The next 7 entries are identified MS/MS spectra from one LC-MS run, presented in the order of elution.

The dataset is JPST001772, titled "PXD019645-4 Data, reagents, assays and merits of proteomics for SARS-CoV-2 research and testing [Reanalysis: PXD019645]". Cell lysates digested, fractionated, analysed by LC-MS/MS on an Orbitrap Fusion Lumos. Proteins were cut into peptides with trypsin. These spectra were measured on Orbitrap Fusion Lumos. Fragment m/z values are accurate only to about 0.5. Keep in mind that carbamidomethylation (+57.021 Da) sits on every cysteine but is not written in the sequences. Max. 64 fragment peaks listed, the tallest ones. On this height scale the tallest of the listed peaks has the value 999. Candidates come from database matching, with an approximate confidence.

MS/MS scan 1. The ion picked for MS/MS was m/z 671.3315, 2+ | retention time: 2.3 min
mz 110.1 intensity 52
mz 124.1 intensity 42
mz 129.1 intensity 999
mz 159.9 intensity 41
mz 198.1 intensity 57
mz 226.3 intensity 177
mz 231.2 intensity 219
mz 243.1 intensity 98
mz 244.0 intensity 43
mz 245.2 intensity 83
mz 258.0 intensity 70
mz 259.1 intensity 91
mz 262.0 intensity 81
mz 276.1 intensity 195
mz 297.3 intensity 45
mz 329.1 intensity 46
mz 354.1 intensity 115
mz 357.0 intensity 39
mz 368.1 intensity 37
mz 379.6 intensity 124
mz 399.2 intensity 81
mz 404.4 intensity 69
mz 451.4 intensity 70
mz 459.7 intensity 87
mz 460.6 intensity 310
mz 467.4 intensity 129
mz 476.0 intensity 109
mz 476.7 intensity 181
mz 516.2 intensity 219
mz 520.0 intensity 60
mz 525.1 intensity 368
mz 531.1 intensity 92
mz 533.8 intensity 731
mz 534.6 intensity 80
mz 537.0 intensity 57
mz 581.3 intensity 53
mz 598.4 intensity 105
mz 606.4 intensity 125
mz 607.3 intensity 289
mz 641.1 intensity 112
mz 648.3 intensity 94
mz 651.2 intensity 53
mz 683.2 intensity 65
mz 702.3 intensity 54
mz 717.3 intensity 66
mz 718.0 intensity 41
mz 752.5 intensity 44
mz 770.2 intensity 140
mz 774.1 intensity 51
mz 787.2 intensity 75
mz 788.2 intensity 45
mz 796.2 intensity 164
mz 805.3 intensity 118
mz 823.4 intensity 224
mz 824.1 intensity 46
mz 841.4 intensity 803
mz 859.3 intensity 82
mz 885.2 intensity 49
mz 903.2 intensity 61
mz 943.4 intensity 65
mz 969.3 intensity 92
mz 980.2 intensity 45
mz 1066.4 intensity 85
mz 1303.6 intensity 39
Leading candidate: KFPQAENQHDK (near certain, 99%)
Measured neutral mass: 1340.648 Da
Fragment ions: y1-H2O 129.1, y7 841.4, y9++ 533.8, y10++ 607.3, b2 276.1, y6 770.2, y5 641.1, b10++ or y10-H2O++ 598.4, y8 969.3, b2-NH3 259.1, y9 1066.4, y2-NH3 245.2, y3 399.2, y2 262.0, b2-H2O 258.0, b8 943.4, b6-H2O 683.2, Imm-H 110.1

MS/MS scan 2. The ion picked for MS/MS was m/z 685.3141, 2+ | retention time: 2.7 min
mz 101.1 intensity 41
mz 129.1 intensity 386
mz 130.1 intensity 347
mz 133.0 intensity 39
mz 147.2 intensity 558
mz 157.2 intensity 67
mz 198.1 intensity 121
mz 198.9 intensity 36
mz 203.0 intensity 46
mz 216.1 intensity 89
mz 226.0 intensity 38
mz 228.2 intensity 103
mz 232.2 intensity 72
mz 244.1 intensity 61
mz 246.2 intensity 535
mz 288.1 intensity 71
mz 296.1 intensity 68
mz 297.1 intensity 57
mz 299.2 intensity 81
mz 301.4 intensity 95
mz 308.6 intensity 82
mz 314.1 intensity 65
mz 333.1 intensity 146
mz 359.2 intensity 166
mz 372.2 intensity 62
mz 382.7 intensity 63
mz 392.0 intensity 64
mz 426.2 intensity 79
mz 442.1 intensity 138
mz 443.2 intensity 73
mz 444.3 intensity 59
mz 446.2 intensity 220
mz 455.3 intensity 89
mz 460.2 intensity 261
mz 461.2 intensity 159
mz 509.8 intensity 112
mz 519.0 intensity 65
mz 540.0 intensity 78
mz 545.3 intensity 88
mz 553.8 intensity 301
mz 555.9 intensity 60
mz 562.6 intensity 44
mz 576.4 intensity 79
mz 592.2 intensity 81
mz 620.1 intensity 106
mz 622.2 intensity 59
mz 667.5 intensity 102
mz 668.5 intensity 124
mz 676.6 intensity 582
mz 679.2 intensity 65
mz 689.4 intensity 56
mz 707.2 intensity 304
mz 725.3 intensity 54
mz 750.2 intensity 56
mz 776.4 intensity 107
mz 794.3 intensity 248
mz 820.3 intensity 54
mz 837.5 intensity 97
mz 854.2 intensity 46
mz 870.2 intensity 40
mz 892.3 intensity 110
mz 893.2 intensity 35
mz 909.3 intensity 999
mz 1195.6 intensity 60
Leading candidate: RMATCSSDQSVK (near certain, 99%)
Measured neutral mass: 1368.614 Da
Fragment ions: b8 909.3, parent-H2O++ 676.6, y1 147.2, y2 246.2, a1 129.1, b6 707.2, b4 460.2, b7 794.3, b3 359.2, y4 461.2, y3 333.1, b4-H2O 442.1, b8-NH3 or y8-H2O 892.3, b5 620.1, y2-H2O 228.2, b8++ 455.3, a5 592.2, y5 576.4, b2 288.1, a6 679.2, y7 750.2, b10++ 562.6

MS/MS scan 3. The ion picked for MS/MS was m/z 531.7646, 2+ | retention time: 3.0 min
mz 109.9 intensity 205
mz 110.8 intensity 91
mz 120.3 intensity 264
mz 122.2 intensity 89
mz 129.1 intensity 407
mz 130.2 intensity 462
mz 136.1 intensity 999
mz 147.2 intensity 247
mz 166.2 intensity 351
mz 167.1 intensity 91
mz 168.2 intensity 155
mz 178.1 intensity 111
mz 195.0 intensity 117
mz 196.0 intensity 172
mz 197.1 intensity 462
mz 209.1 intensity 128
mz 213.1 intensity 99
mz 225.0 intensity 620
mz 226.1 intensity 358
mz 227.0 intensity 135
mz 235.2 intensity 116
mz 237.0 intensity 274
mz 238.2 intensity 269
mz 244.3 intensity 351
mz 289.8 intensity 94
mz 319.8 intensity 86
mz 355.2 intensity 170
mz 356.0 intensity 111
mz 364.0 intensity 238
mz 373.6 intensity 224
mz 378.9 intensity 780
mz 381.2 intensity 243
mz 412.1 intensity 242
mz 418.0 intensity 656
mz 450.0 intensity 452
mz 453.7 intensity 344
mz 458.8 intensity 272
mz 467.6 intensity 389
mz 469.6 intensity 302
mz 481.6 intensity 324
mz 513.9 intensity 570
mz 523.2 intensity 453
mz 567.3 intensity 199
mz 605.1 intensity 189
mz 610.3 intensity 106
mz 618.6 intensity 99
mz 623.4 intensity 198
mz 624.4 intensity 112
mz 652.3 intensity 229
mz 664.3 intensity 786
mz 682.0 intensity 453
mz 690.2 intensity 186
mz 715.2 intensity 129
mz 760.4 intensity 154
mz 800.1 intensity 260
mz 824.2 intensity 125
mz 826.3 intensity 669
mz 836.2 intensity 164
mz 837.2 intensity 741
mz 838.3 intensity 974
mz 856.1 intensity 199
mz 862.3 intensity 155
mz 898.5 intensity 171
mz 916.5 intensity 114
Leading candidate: KDHSVDSFK (very likely, 95%)
Measured neutral mass: 1061.515 Da
Fragment ions: y6 682.0, y8++ 467.6, y3 or b3 381.2, b3-NH3 or y3-NH3 364.0, Imm-H 109.9

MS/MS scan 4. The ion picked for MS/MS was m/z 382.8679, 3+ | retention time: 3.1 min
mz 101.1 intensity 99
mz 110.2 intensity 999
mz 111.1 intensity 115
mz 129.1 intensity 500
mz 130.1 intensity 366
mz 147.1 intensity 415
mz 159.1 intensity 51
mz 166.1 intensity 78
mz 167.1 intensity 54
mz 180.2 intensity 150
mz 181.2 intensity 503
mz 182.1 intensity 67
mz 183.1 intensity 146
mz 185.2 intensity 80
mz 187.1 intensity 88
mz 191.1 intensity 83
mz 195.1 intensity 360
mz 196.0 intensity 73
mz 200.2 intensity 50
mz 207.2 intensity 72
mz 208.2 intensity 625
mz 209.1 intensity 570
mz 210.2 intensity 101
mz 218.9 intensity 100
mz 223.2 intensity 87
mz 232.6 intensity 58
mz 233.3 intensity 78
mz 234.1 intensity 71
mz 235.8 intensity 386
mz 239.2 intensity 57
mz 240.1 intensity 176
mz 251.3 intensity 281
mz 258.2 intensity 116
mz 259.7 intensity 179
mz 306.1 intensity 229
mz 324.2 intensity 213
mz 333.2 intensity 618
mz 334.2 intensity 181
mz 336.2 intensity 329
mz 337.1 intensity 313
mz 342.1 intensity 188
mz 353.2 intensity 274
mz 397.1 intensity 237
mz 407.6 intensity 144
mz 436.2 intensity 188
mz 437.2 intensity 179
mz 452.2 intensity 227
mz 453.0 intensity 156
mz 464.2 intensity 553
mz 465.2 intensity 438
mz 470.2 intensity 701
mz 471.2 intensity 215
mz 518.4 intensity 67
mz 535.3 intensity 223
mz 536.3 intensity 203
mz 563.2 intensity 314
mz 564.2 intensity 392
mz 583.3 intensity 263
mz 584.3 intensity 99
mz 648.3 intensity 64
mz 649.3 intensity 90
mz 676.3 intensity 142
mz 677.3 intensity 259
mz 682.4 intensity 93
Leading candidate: (pyro)-QPQQVIHGEK (near certain, 99%)
Measured neutral mass: 1145.582 Da
Fragment ions: Imm-H 110.2, y4 470.2, y3 333.2, a2 181.2, y1-H2O 129.1, y1 147.1, b5 564.2, y4++ 235.8, y5+++ 195.1, y5 583.3, b6 677.3, y4-H2O 452.2, y4 isotope 471.2, b8++ 436.2, y2-H2O 258.2, y5 isotope 584.3, y6 682.4, b2-H2O 191.1, y9++ 518.4

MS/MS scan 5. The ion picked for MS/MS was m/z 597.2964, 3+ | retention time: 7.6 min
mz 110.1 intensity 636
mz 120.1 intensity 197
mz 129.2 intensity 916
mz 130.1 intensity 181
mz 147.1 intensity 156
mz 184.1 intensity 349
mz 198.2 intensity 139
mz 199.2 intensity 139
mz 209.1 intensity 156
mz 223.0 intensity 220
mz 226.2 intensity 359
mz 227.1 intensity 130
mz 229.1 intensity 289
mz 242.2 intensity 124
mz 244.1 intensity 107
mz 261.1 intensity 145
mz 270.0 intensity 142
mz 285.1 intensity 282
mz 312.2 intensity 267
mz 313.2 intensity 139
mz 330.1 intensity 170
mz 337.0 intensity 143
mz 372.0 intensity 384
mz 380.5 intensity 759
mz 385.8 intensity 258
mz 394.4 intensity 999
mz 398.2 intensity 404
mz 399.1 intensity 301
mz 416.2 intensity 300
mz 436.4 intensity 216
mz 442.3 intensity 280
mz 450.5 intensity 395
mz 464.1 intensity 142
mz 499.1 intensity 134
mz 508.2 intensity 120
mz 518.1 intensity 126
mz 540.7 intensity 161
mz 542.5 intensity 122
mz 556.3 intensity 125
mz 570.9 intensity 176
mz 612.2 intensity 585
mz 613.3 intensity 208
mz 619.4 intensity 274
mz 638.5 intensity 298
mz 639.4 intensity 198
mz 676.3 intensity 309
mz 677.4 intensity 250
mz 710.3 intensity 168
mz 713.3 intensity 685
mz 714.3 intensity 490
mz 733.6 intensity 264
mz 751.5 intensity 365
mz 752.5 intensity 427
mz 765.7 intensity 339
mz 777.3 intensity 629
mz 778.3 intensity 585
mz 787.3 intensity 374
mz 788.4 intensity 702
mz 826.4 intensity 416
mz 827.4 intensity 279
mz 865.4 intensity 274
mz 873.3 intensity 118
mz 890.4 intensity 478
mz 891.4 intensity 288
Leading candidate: DKQMFHIITGPNM(ox)GGK (near certain, 99%)
Measured neutral mass: 1788.867 Da
Fragment ions: b6++ 394.4, Imm-H 110.1, y8 777.3, y9 890.4, b6 787.3, b13++ 765.7, y7 676.3, y9 isotope 891.4, y6 619.4, Imm-F 120.1, y11++ 570.9, y1 147.1, y3 261.1, b2 244.1

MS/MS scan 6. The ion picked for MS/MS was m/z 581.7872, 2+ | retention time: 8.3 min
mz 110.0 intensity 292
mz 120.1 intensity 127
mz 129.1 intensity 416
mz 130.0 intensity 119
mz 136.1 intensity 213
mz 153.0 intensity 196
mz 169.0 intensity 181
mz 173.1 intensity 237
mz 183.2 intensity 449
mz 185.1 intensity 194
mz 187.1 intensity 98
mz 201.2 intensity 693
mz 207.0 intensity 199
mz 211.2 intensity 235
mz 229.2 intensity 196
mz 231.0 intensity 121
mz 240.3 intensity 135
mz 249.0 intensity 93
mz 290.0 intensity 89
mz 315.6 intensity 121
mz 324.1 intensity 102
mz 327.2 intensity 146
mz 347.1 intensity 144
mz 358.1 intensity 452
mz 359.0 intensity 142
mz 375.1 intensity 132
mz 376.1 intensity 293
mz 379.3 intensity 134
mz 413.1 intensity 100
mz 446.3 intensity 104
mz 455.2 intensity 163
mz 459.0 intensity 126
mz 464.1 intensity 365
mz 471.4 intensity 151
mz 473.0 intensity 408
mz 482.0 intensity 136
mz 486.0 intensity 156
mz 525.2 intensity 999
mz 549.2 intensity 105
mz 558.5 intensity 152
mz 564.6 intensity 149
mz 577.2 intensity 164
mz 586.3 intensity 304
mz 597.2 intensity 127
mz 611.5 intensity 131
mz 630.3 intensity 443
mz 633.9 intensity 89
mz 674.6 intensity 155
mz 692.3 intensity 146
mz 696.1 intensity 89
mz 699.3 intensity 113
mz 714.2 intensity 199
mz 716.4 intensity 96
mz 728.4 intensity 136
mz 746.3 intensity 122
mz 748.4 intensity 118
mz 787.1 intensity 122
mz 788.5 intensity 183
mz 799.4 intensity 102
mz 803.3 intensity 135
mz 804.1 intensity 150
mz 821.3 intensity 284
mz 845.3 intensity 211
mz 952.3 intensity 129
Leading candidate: LPMEDLKETS (near certain, 99%)
Measured neutral mass: 1161.560 Da
Fragment ions: y9++ 525.2, a2 183.2, y4 464.1, b5 586.3, y7 821.3, b2 211.2, y2 207.0, y5 577.2, y6 692.3, y8 952.3, b6 699.3, b3-H2O 324.1

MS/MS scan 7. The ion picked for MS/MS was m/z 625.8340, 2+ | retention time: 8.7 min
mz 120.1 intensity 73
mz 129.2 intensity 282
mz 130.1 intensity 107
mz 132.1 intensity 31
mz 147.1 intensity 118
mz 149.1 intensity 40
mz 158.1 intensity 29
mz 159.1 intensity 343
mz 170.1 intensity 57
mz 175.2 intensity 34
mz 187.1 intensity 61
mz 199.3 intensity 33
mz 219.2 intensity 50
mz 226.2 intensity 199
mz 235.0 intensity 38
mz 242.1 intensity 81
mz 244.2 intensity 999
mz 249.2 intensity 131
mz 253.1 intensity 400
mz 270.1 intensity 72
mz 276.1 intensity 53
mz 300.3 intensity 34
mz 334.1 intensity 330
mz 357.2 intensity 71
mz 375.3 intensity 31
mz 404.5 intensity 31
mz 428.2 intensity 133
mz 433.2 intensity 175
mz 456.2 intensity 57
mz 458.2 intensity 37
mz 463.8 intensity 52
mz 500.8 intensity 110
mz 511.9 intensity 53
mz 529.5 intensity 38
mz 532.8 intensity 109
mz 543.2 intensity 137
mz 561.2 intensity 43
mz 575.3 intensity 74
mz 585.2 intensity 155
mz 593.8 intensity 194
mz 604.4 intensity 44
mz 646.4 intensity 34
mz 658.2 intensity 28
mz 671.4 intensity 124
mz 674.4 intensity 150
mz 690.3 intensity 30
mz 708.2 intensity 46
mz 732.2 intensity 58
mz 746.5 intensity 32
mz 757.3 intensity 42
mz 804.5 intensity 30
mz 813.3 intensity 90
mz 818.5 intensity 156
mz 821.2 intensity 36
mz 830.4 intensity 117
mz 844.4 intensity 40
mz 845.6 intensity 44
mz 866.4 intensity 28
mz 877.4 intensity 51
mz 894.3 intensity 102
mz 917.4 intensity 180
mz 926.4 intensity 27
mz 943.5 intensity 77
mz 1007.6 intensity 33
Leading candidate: WM(ox)VFKGEIPK (near certain, 99%)
Measured neutral mass: 1249.653 Da
Fragment ions: y2 244.2, b2 334.1, y1-H2O 129.2, y2-H2O 226.2, y8 917.4, b3 433.2, y7 818.5, y5 543.2, y6 671.4, y1 147.1, y9++ 532.8, b7 894.3, Imm-F 120.1, y3 357.2, b7-NH3 877.4, b5 708.2, b8 1007.6, b5-H2O 690.3, a7 866.4